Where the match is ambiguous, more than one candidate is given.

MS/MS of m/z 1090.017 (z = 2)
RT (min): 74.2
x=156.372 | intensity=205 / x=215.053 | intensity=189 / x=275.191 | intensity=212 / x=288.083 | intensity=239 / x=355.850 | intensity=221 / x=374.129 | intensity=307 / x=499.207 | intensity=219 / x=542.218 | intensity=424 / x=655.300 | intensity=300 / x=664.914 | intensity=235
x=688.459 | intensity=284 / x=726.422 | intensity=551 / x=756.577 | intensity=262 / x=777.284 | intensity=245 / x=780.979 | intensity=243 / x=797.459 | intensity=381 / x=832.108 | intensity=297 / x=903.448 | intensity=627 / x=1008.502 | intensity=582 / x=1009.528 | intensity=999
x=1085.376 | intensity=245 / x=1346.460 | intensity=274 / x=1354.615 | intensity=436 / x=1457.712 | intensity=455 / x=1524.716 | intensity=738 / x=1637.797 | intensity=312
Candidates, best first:
1) [Carbamidomethyl]-NSDPALGLDDDPDAPAAQLAR - speculative
2) NSD[Carbamidomethyl]PALGLDDDPDAPAAQLAR - speculative
Same sequence; the site is what is uncertain.
Explained peaks for the leading candidate: y7 (726.422), y8 (797.459), y10 (1009.528), y13 (1354.615), y15 (1524.716), y16 (1637.797), y18²⁺ (903.448), b3 (374.129), b5 (542.218), b6 (655.300)

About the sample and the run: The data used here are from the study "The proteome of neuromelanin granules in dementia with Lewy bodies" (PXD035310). Organism of origin: Homo sapiens. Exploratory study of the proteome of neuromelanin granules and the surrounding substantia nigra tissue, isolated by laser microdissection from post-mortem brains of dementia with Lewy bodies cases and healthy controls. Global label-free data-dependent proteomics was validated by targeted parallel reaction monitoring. Cleavage enzyme: trypsin. The peptide ions were fragmented by HCD; the mass spectrometer was Orbitrap Fusion Lumos.